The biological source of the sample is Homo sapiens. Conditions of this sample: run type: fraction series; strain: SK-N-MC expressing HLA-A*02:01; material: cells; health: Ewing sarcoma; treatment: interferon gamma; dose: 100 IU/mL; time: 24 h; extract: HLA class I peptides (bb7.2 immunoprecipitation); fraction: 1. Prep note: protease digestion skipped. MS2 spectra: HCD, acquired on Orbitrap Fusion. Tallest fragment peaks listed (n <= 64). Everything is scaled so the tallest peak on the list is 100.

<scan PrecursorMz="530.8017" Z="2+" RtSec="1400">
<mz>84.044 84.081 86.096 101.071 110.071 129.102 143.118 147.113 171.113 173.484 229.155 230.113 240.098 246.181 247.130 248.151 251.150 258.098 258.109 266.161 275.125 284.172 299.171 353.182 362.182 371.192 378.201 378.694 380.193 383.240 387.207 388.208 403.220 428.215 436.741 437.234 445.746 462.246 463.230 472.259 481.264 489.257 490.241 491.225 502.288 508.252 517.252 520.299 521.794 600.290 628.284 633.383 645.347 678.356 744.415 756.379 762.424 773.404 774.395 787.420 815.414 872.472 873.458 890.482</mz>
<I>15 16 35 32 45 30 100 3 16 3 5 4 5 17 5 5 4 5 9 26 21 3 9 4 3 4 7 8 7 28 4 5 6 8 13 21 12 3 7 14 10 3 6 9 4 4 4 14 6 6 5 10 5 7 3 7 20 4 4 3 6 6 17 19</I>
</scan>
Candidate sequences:
- GIQEIHHKV - high, 99%
Chemical formula: C47H77N15O13 | Error: +6.0 ppm | Intensity explained: 82% | Neutral mass: 1059.589 Da
Matched peaks: 246.181 = y2 | 383.240 = y3 | 520.299 = y4 | 633.383 = y5 | 762.424 = y6 | 890.482 = y7 | 445.746 = y7^2+ | 502.288 = y8^2+ | 171.113 = b2 | 299.171 = b3 | 428.215 = b4 | 678.356 = b6 | 815.414 = b7 | 472.259 = b8^2+ | 229.155 = y2-NH3 | 744.415 = y6-H2O | 872.472 = y7-H2O | 873.458 = y7-NH3 | 436.741 = y7-H2O^2+ | 437.234 = y7-NH3^2+ | 143.118 = a2 | 787.420 = a7 | 521.794 = p-H2O^2+ | 230.113 = int QE-CO | 240.098 = int QE-H2O | 247.130 = int HH-CO | 251.150 = int IH | 258.109 = int QE | 266.161 = int HK | 275.125 = int HH | 353.182 = int IQE-H2O | 362.182 = int EIH-H2O | 371.192 = int IQE | 380.193 = int EIH | 388.208 = int IHH | 403.220 = int HHK | 508.252 = int QEIH | 517.252 = int EIHH | 84.044 = imm. E-H2O | 84.081 = imm. K-NH3 | 86.096 = imm. L/I | 101.071 = imm. Q | 110.071 = imm. H